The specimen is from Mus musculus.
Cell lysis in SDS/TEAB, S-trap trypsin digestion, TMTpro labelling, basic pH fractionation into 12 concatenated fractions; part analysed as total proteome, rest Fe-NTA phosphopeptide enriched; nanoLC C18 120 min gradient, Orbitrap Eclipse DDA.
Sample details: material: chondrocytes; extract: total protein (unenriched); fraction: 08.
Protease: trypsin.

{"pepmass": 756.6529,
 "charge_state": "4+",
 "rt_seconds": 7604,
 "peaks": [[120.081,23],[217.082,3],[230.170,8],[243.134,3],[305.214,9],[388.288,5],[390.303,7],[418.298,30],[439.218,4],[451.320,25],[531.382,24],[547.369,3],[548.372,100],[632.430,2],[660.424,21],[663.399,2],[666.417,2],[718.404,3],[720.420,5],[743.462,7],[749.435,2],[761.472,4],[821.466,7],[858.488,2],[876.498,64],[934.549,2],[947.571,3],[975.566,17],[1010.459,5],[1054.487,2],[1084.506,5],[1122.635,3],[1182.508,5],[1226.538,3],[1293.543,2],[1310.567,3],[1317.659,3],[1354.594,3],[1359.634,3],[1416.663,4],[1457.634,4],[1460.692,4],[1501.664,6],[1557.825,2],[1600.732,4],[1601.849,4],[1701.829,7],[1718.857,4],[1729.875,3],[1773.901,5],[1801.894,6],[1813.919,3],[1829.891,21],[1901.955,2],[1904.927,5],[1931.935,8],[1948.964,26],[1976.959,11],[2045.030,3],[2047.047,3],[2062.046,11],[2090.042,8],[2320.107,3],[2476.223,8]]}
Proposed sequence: (+304.21)-ILETDVFQGDIQQFLITGDPK(+304.21), carrying a calcium ion in place of two protons (+37.947 Da) at an undetermined site [highly likely, 90%]
Ions assigned:
mz,ion
120.08,F immonium
217.08,internal TD
243.13,internal LE
305.21,cleaved tag
390.30,a1
418.30,b1
451.32,y1
531.38,b2
548.37,y2
632.43,a3
660.42,b3
663.40,y3
720.42,y4
743.46,b4-H2O
761.47,b4
821.47,y5
858.49,b5-H2O
876.50,b5
934.55,y6
947.57,a6
975.57,b6
1122.64,b7
1460.69,b10
1701.83,b12
1773.90,y13
1801.89,a13
1829.89,b13
1901.96,y14
1948.96,a14
1976.96,b14
2062.05,a15
2090.04,b15
2476.22,b19